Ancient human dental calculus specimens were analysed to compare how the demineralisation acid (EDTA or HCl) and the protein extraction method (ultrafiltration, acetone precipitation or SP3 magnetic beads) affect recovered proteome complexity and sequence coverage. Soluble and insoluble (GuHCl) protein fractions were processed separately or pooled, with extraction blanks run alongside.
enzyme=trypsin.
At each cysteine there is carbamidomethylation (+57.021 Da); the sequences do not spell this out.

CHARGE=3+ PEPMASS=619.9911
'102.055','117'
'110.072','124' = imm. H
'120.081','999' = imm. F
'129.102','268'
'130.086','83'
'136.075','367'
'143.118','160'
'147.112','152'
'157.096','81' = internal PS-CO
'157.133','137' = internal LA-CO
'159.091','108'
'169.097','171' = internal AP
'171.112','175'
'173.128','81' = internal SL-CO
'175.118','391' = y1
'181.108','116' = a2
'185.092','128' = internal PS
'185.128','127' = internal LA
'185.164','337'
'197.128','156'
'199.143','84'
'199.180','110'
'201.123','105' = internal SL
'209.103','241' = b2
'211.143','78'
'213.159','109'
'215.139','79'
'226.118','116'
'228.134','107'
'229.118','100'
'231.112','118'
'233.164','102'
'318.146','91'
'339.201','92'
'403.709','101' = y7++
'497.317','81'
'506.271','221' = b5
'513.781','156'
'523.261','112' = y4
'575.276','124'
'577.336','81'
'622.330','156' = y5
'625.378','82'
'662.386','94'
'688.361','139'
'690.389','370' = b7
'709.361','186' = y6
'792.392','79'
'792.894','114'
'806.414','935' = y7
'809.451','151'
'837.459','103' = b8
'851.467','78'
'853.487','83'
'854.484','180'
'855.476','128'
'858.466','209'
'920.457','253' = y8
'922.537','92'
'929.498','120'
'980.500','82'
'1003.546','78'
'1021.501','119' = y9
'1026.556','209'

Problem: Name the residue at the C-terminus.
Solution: Arginine, R.

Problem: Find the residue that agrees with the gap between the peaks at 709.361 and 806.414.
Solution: With a residue mass of 97.053, proline (P) matches the gap of 97.053.

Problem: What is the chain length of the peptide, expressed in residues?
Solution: The peptide has 17 residues.

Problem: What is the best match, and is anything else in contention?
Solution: {"HAPSLLAFTNPSVNSFR": "99%"}

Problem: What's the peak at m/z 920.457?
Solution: The ion at m/z 920.457 is y8, corresponding to the last 8 residues (NPSVNSFR), charge 1+.

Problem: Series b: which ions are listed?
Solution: b2, b5, b7 and b8.